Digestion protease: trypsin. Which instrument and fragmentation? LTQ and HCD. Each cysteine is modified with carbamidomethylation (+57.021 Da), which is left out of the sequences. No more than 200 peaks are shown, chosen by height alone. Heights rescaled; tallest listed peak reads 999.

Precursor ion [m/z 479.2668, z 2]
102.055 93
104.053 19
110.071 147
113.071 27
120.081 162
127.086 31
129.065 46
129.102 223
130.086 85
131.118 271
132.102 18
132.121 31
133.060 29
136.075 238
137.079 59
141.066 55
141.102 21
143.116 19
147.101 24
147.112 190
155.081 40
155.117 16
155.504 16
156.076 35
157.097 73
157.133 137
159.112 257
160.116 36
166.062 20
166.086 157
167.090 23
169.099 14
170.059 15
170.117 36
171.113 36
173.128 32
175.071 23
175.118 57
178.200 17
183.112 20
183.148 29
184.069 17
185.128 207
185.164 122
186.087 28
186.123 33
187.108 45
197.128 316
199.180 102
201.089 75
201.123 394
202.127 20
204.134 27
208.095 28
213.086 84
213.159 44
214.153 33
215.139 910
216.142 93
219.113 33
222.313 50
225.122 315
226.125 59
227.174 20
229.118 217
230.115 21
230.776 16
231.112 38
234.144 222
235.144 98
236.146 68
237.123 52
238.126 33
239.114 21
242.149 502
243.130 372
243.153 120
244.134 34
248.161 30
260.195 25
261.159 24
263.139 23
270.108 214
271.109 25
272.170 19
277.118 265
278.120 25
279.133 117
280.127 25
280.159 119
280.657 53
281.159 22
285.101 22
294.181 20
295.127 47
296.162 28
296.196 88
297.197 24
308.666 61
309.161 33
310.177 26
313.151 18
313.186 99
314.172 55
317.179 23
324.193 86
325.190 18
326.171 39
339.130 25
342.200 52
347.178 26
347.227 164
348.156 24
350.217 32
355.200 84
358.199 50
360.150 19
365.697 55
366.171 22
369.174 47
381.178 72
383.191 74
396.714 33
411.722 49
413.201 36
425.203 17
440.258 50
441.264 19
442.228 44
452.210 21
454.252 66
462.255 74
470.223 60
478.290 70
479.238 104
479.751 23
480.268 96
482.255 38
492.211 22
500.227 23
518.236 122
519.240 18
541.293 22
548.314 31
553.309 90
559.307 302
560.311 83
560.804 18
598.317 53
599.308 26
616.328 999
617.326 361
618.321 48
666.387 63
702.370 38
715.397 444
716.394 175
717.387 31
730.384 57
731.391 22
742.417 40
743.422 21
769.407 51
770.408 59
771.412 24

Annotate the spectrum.
102.06,a1
129.10,y1-18
130.09,y1-17
147.11,y1
215.14,a2
216.14,a2 13C
225.12,b2-18
226.13,b2-18 13C
234.14,y2
243.13,b2
244.13,b2 13C
270.11,int GPD
271.11,int GPD 13C
280.16,y5^2
308.67,y6^2
324.19,b3-18
326.17,int PDL
342.20,b3
347.23,y3
358.20,y7^2
369.17,int VGPD
383.19,int GPDL
413.20,int PDLS
462.26,y4
541.29,y5-18
559.31,y5
560.31,y5 13C
598.32,y6-18
599.31,y6-17
616.33,y6
617.33,y6 13C
715.40,y7
716.39,y7 13C

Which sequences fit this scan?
{"ELVGPDLSK": "99%"}

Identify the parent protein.
Bifunctional UDP-glucose 4-epimerase and UDP-xylose 4-epimerase 1 (UGE1, Q42605), residues 52 to 60 (other genes whose proteins hold it: 1).

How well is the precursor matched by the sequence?
Since the calculated m/z is 479.2662, the error works out to +1.2 ppm.

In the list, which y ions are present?
y1, y2, y3, y4, y5, y6 and y7.